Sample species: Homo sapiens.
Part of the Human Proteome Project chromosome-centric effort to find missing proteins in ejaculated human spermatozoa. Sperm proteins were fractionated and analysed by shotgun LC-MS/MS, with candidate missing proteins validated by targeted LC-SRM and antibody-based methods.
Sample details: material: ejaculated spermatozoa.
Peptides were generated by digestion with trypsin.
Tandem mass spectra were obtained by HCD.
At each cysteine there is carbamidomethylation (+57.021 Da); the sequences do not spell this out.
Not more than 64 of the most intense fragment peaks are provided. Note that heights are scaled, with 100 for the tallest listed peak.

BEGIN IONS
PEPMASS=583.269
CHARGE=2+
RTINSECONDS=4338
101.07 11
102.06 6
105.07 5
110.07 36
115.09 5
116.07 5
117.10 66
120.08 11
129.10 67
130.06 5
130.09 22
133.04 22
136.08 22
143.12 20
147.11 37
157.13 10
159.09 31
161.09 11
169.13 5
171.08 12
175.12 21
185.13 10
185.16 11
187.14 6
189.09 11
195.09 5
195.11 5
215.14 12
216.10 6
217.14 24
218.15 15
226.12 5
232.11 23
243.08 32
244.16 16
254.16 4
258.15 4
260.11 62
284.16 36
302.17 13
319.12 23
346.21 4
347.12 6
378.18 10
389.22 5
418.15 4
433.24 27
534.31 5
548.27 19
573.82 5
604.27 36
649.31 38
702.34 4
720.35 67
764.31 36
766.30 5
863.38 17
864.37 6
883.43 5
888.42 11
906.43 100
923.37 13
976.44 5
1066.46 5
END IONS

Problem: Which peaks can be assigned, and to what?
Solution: y1 +K = 147.11, y2 +A = 218.15, y3 +Q = 346.21, y4 +S = 433.24, y5 +N[Deamidated] = 548.27, y6 +T = 649.31, y7 +A = 720.35, y8 +W = 906.43, y9 +C = 1066.46, b2 +VC = 260.11, y1-H2O = 129.10, y1-NH3 = 130.09, y7-H2O = 702.34, y8-H2O = 888.42, a2 = 232.11, internal CWA = 418.15, immonium Q = 101.07, immonium C(cam) = 133.04, immonium W = 159.09

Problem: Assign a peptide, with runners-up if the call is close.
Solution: VCWATN[Deamidated]SQAK
How sure: very high, 99%

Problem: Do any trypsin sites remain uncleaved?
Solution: None were missed.

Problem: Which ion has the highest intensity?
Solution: m/z 906.43, ion y8, the last 8 residues (WATNSQAK), charge 1+.